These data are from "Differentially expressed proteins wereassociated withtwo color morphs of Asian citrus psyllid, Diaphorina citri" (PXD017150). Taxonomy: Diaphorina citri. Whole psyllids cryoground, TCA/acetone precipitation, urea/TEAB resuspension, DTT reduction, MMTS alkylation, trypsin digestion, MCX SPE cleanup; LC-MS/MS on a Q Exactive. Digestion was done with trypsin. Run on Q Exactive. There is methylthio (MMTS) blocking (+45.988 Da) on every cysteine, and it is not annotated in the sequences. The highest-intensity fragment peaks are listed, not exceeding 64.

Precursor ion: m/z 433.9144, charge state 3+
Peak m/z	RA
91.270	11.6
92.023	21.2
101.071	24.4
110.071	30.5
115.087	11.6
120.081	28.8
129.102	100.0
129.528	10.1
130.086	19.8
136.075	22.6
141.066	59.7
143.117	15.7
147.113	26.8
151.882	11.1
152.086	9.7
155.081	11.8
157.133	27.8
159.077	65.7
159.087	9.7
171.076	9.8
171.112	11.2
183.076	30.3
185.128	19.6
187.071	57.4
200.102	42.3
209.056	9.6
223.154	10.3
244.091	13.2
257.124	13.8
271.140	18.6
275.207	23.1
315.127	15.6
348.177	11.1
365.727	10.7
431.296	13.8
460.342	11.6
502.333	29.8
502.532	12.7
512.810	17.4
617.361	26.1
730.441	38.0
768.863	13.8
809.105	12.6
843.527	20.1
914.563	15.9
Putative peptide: ADAQALLDAGVKK
Conf.: 0.99
Formula: C56H98N16O19 | Explained intensity: 52% | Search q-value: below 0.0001 | From protein: Annexin (LOC103519073, A0A3Q0JD94) | Location: 143-155 | Precursor neutral mass: 1298.721 Da | Residues the ladder does not order: A1-D2, A3-Q4, G10-V11
Peaks accounted for: 129.102 -> y_1-H2O; 159.077 -> a_2; 187.071 -> b_2; 730.441 -> y_7; 502.333 -> y_5; 147.113 -> y_1; 617.361 -> y_6; 101.071 -> Q immonium; 275.207 -> y_2; 843.527 -> y_8; 130.086 -> y_1-NH3; 271.140 -> internal AQA; 512.810 -> y_10-H2O^2; 914.563 -> y_9; 315.127 -> internal DAQ; 431.296 -> y_4; 244.091 -> internal DAG; 365.727 -> y_7^2